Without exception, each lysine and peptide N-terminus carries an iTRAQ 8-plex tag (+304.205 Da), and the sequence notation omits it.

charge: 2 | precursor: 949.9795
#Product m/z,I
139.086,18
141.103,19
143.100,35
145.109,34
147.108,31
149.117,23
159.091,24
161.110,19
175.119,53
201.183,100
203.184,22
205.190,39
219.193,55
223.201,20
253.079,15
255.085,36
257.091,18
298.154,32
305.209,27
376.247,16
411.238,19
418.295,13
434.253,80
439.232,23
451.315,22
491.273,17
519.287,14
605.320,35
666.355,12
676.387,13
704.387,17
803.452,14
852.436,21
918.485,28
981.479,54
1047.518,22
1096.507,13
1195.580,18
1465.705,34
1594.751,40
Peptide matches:
1. EGNVVDEWFSLSGR (very high)
Modified residues: only the fixed ones; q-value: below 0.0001; From protein: Toll interacting protein (A0A3Q1G412); Measured neutral mass: 1897.944 Da
Identified fragments: y(1) 175.119, y(5) 519.287, y(6) 666.355, y(7) 852.436, y(8) 981.479, y(9) 1096.507, y(10) 1195.580, y(13) 1465.705, b(1) 434.253, b(2) 491.273, b(3) 605.320, b(4) 704.387, b(5) 803.452, b(6) 918.485, b(7) 1047.518, imm. W 159.091

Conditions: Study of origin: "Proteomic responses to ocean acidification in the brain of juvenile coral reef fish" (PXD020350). The sample was prepared from Acanthochromis polyacanthus. The sample: material: whole brain; time: juvenile, 5 weeks old; extract: protein, tryptic peptides, SCX fractionated; mixed channels: control and elevated CO2 (short-term, long-term, inter-generational) for sensitive and tolerant parental phenotypes. Digested with trypsin. Data were collected on Q Exactive HF.